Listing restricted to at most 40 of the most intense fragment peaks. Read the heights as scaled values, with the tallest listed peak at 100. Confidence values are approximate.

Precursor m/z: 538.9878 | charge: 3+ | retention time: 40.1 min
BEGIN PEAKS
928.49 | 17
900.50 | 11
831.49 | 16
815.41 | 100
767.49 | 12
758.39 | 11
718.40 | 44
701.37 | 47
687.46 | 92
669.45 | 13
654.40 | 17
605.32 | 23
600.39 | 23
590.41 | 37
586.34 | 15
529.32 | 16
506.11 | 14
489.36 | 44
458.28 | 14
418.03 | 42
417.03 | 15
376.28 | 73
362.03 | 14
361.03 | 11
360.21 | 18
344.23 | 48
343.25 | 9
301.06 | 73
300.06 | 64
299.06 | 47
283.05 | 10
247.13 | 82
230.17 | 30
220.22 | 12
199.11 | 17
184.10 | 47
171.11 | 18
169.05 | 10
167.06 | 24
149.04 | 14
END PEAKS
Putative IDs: {"(tmt)-IDAGDNLPTLK(tmt)": 0.99}
Chemical formula: C66[13C]8H125N15[15N]2O22; Monoisotopic mass: 1613.9394 Da; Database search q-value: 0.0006; Organism: Oceanidesulfovibrio marinus; Measured neutral mass: 1613.942 Da
Annotation: y1 376.28, y2 489.36, y3 590.41, y4 687.46, y4^2 344.23, b1 343.25, b2 458.28, b3 529.32, b4 586.34, b5 701.37, b6 815.41, b7 928.49, y4-H2O 669.45, a7 900.50, PT-CO internal 171.11, PT internal 199.11, cleaved tag 230.17

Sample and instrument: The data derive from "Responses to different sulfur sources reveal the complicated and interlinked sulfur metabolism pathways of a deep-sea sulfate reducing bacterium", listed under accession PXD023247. The material is from Oceanidesulfovibrio marinus. Proteolysis was carried out with trypsin. Acquisition: HCD on Q Exactive Plus.